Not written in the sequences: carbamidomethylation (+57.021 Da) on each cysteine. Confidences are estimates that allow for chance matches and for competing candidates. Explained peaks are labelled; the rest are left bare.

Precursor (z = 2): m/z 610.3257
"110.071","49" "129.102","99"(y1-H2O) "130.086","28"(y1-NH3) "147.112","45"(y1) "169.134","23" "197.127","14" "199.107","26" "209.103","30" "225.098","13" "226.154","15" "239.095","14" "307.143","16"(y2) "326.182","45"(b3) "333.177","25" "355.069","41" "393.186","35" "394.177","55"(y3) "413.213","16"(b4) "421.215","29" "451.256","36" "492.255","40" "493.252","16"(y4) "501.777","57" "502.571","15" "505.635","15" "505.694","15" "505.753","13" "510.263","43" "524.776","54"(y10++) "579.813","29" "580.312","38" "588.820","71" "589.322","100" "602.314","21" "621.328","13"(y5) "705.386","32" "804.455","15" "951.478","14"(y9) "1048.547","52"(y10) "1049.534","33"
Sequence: [Carbamyl]-KPGSSVKVSCK (likely) or K[Carbamyl]PGSSVKVSCK (unlikely)
Same sequence; the site is what is uncertain.
Precursor neutral mass: 1218.637 Da

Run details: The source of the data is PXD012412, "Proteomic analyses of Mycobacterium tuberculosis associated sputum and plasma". The study covers Mycobacterium tuberculosis and Homo sapiens. Peptides were generated by digestion with trypsin. The fragmentation method was HCD, and the measurements were made on Q Exactive.